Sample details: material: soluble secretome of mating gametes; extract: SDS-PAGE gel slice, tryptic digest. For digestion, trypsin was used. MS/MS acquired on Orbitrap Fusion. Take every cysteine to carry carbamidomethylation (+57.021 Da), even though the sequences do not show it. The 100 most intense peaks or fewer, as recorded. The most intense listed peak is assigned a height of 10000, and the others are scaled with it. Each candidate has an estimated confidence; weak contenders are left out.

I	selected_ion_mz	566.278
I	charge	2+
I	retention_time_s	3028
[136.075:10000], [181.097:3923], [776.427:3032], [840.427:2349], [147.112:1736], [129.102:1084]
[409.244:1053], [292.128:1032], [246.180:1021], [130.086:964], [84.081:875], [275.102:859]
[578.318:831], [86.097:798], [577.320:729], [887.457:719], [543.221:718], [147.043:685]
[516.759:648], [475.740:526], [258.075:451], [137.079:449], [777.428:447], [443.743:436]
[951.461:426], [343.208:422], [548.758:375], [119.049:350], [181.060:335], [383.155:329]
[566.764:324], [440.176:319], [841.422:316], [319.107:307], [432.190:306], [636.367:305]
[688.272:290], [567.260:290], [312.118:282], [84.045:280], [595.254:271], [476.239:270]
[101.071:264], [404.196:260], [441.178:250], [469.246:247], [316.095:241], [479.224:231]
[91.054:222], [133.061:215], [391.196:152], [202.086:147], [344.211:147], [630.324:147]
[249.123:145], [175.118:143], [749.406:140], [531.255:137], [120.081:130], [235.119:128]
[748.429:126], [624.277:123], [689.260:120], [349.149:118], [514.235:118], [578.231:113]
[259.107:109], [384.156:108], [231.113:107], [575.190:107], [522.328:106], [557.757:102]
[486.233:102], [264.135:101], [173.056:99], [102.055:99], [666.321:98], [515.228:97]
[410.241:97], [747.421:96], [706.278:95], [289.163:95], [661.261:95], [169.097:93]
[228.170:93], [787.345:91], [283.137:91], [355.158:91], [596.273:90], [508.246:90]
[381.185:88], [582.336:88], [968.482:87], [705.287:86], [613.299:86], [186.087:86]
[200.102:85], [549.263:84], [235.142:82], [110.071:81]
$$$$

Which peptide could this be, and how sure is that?
YQGM[Oxidation]NLYVK, 0.99

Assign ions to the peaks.
mz,ion
147.112,y1
246.180,y2
409.244,y3
522.328,y4
636.367,y5
840.427,y7
968.482,y8
292.128,b2
349.149,b3
129.102,y1-18
130.086,y1-17
228.170,y2-18
776.427,y7-64
951.461,y8-17
275.102,b2-17
432.190,b4-64
706.278,b6-17
264.135,a2
186.087,internal QG
319.107,internal GM[Oxidation]N
391.196,internal NLY
84.045,immonium Q-17
84.081,immonium K-17
86.097,immonium L/I
101.071,immonium Q
136.075,immonium Y
137.079,immonium Y M+1
777.428,y7-64 M+1